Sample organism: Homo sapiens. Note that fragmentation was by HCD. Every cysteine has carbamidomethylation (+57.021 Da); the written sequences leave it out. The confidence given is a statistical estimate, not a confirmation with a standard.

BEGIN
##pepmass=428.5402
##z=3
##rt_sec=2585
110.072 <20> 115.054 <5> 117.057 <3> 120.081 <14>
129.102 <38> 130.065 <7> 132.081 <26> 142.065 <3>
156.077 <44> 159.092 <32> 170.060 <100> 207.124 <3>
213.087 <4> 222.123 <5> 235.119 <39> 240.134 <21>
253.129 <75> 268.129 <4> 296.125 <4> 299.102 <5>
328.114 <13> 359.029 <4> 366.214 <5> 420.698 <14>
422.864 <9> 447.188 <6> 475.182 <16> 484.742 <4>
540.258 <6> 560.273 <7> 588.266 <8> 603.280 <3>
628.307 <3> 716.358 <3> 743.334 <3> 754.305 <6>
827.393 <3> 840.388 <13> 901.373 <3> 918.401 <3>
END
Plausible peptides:
* WEKPDDFIPH, 99%
Matched intensity: 57% | Bonds covered: 7 of 9 | Species: Homo sapiens | Observed mass: 1282.599 Da | Order taken from the database: W1-E2, D6-F7
Peak labels: imm H 110.07; imm F 120.08; y1 156.08; imm W 159.09; int(PD) 213.09; y2-H2O 235.12; y2 253.13; int(PDD) 328.11; y3 366.21; y7²⁺ 420.70; p-NH3³⁺ 422.86; int(PDDF) 475.18; y8²⁺ 484.74; y9-H2O²⁺ 540.26; int(PDDFI) 588.27; y5 628.31; y6 743.33; b6-NH3 754.31; y7 840.39; b7-NH3 901.37; b7 918.40